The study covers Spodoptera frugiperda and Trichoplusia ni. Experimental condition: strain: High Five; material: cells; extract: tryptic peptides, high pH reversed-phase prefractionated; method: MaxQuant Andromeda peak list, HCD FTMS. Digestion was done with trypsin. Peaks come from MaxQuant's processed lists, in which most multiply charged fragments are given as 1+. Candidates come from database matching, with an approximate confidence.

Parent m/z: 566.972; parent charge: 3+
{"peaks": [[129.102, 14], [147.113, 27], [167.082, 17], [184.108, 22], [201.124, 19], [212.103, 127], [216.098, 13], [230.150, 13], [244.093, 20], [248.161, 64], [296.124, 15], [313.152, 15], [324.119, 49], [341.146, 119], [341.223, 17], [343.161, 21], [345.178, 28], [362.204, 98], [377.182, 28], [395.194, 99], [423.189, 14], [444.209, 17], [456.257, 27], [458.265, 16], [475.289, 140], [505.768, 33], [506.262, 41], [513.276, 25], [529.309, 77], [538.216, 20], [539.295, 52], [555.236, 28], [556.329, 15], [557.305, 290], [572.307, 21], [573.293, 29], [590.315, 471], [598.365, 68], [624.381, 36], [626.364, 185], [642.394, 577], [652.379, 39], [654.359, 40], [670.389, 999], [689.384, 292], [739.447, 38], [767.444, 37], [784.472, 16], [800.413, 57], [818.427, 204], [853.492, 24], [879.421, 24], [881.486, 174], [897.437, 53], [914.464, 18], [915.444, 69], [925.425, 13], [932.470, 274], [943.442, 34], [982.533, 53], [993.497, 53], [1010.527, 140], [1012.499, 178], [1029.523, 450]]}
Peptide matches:
1) ALRDTLPNEVDLNTK: 99%
Calculated monoisotopic mass: 1697.8948 Da
Backbone bonds with an ion: 11 of 14
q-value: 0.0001
Measured neutral mass: 1697.894 Da
Identified fragments: 129.102 -> y1-H2O | 147.113 -> y1 | 184.108 -> PN-CO internal | 212.103 -> PN internal | 216.098 -> NT internal | 230.150 -> y2-H2O | 244.093 -> NE internal | 248.161 -> y2 | 341.146 -> PNE internal | 343.161 -> NEV internal | 345.178 -> y3-NH3 | 362.204 -> y3 | 444.209 -> DLNT internal | 456.257 -> b4 | 458.265 -> y4-NH3 | 475.289 -> y4 | 505.768 -> b9 2+ | 506.262 -> y9-H2O 2+ | 529.309 -> a5 | 539.295 -> b5-H2O | 557.305 -> b5 | 572.307 -> y5-H2O | 573.293 -> y5-NH3 | 590.315 -> y5 | 642.394 -> a6 | 652.379 -> b6-H2O | 670.389 -> b6 | 689.384 -> y6 | 739.447 -> a7 | 767.444 -> b7 | 800.413 -> y7-H2O | 818.427 -> y7 | 853.492 -> a8 | 881.486 -> b8 | 914.464 -> y8-H2O | 915.444 -> y8-NH3 | 932.470 -> y8 | 982.533 -> a9 | 993.497 -> b9-NH3 | 1010.527 -> b9 | 1012.499 -> y9-NH3 | 1029.523 -> y9